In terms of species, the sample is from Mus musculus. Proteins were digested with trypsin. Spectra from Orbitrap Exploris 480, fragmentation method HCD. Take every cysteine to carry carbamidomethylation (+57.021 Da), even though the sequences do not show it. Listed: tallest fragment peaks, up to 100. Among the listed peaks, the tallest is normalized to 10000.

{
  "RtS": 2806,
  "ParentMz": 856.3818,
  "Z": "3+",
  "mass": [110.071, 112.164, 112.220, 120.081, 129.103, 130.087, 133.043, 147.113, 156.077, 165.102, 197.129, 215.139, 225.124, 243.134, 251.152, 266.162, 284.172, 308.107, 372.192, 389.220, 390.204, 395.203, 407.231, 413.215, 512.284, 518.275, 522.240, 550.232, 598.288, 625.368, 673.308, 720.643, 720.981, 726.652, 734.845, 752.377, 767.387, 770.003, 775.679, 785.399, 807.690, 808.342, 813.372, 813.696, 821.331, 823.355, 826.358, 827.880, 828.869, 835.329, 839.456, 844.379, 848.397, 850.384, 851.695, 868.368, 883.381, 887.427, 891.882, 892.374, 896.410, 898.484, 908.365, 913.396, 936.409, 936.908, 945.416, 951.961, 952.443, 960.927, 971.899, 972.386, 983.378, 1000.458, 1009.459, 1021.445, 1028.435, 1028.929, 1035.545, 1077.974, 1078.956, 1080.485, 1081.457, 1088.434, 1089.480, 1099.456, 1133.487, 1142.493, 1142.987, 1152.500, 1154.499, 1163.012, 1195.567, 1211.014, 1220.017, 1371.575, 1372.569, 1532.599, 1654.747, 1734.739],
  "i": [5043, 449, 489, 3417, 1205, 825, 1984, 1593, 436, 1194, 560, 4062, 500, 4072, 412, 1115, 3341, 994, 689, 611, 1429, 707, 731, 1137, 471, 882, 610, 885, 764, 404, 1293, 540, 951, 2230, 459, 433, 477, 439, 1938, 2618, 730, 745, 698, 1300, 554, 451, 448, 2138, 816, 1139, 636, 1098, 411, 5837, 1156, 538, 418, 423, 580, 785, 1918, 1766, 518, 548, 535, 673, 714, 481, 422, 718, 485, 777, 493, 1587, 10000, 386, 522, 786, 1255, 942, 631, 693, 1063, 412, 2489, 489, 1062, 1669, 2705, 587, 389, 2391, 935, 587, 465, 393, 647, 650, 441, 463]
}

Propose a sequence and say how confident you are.
ELFCPEHGECICHICLVEHK
Match confidence: 99%

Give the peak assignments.
147.113 y1 | 284.172 y2 | 413.215 y3 | 512.284 y4 | 625.368 y5 | 785.399 y6 | 898.484 y7 | 1035.545 y8 | 518.275 y8^2 | 1195.567 y9 | 598.288 y9^2 | 734.845 y11^2 | 1654.747 y13 | 827.880 y13^2 | 896.410 y14^2 | 960.927 y15^2 | 1009.459 y16^2 | 1089.480 y17^2 | 726.652 y17^3 | 1163.012 y18^2 | 775.679 y18^3 | 813.372 y19^3 | 243.134 b2 | 390.204 b3 | 550.232 b4 | 913.396 b7 | 1099.456 b9 | 1372.569 b11 | 1532.599 b12 | 835.329 b13^2 | 891.882 b14^2 | 971.899 b15^2 | 1028.435 b16^2 | 1077.974 b17^2 | 1142.493 b18^2 | 1211.014 b19^2 | 129.103 y1-H2O | 130.087 y1-NH3 | 266.162 y2-H2O | 395.203 y3-H2O | 767.387 y6-H2O | 1000.458 y16-H2O^2 | 1154.499 y18-NH3^2 | 225.124 b2-H2O | 372.192 b3-H2O | 1133.487 b18-H2O^2 | 215.139 a2 | 522.240 a4 | 850.384 precursor-H2O^3 | 251.152 internal HI | 308.107 internal FC | 110.071 imm(H) | 120.081 imm(F) | 133.043 imm(C(cam)) | 1028.929 b16^2 M+1 | 1142.987 b18^2 M+1